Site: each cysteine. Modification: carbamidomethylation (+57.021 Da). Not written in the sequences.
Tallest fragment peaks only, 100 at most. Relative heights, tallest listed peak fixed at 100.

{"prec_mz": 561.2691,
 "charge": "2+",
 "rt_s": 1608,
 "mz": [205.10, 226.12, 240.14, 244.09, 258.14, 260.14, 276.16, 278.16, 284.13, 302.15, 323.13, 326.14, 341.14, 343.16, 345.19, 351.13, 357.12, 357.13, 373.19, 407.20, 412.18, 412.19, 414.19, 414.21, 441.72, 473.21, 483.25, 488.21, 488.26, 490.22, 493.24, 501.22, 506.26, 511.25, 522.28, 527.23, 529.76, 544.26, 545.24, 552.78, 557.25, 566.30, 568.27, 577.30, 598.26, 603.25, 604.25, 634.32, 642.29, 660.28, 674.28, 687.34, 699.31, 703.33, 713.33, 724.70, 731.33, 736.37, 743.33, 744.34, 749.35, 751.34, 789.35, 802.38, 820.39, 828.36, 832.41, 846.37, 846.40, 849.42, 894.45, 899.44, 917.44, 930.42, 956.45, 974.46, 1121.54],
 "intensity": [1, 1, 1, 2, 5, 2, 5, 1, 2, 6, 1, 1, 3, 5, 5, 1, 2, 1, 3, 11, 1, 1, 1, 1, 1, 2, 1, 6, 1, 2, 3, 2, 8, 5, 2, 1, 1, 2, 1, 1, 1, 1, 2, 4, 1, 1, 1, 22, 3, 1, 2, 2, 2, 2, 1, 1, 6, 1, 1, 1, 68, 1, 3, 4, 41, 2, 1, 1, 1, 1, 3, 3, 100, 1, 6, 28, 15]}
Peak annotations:
m/z 205.10: b2
m/z 226.12: int(GPA)
m/z 244.09: int(AN(deam)G)
m/z 258.14: y2-H2O
m/z 276.16: y2
m/z 302.15: b3
m/z 343.16: int(N(deam)GAV)
m/z 345.19: a4
m/z 373.19: b4
m/z 407.20: y3
m/z 412.19: int(PAN(deam)GA)
m/z 488.21: b5
m/z 488.26: y4-H2O
m/z 506.26: y4
m/z 511.25: int(PAN(deam)GAV)
m/z 527.23: b6-H2O
m/z 545.24: b6
m/z 577.30: y5
m/z 598.26: b7-H2O
m/z 634.32: y6
m/z 749.35: y7
m/z 802.38: y8-H2O
m/z 820.39: y8
m/z 828.36: b9-H2O
m/z 899.44: y9-H2O
m/z 917.44: y9
m/z 956.45: y10-H2O
m/z 974.46: y10
Likeliest peptide: FGPAN(deam)GAVMEK - confident
PTMs: deamidation on N5
Theoretical neutral mass: 1120.5223 Da
Precursor error: +1.2 ppm
Matched intensity: 79%
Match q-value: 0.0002
Measured neutral mass: 1120.524 Da
Residues whose order the peaks leave open: E10-K11

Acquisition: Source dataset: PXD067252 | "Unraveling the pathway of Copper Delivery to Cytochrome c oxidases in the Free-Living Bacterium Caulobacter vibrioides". This sample is of Caulobacter vibrioides NA1000 origin. Sample details: strain: NA1000; material: whole cells. The digesting enzyme was trypsin. Mass spectrometer used: timsTOF Pro.